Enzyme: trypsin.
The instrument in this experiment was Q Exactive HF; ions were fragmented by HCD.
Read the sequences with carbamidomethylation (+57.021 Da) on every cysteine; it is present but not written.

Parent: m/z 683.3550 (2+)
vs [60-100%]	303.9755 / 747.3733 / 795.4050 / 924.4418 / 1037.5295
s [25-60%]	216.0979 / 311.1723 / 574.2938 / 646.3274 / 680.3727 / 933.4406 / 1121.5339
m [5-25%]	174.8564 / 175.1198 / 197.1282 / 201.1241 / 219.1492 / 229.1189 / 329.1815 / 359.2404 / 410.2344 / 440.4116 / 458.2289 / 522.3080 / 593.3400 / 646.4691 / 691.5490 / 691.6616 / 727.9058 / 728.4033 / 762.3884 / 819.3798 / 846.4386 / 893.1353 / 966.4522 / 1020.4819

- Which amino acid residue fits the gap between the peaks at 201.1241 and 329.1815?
  The distance between the peaks is 128.0574, which fits the residue mass of glutamine (Q), 128.0586.

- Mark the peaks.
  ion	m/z
y1	175.1198
y3	359.2404
y4	522.3080
y5	593.3400
y6	680.3727
y7	795.4050
y8	924.4418
y9	1037.5295
b2	201.1241
b3	329.1815
y10-18^2	574.2938
b3-18	311.1723
int SQ	216.0979
int SQIE	458.2289

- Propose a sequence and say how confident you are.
  ISQIEDSAYLAR [very strong, 99%]
Looks chimeric with: VFTSWTGGGAAASR, 2+, precursor 684.34. Ions: y8 646.3274, y9 747.3733, y11 1020.4819, y12 1121.5339